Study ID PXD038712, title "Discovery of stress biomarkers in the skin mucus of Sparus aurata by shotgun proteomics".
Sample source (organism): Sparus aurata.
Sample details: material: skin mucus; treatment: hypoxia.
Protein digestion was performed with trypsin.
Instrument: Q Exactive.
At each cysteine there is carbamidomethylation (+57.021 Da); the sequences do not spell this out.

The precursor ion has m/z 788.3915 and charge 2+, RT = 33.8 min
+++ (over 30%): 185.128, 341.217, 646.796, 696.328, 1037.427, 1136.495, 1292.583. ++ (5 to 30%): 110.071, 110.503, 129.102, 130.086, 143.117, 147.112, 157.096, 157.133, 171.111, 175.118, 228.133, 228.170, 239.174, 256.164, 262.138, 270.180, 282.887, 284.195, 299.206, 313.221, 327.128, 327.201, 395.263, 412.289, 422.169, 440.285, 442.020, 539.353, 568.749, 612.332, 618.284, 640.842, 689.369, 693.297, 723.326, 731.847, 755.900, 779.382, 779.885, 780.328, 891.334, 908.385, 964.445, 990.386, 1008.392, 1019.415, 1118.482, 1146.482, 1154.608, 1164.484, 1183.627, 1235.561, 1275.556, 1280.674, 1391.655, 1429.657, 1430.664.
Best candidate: LAVGVVEQSRDCDK
Confidence in the match: secure
Other contenders: nothing close
Mods: only the fixed ones
Chemical formula: C64H110N20O24S
Share of listed intensity explained: 81%
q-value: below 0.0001
From protein: Bryoporin-like (LOC115574957, A0A671XS76)
Position in protein: 108-121
Taxon: Sparus aurata
Neutral mass: 1574.768 Da
Peak identities:
129.102  y1-H2O+
130.086  y1-NH3+
143.117  internal AV-CO
147.112  y1+
157.096  internal VG
157.133  a2+
171.111  internal AV
185.128  b2+
228.133  internal AVG
256.164  internal VGV
262.138  y2+
284.195  b3+
313.221  a4+
327.201  internal AVGV
341.217  b4+
412.289  a5+
422.169  y3+
440.285  b5+
539.353  b6+
568.749  y9++
618.284  y10++
646.796  y11++
693.297  y5+
696.328  y12++
731.847  y13++
779.382  precursor-H2O++
779.885  precursor-H2O++ iso1
780.328  y6+
908.385  y7+
1019.415  y8-H2O+
1037.427  y8+
1118.482  y9-H2O+
1136.495  y9+
1154.608  b11+
1235.561  y10+
1275.556  y11-NH3+
1292.583  y11+
1391.655  y12+
1429.657  b13+
1430.664  b13+ iso1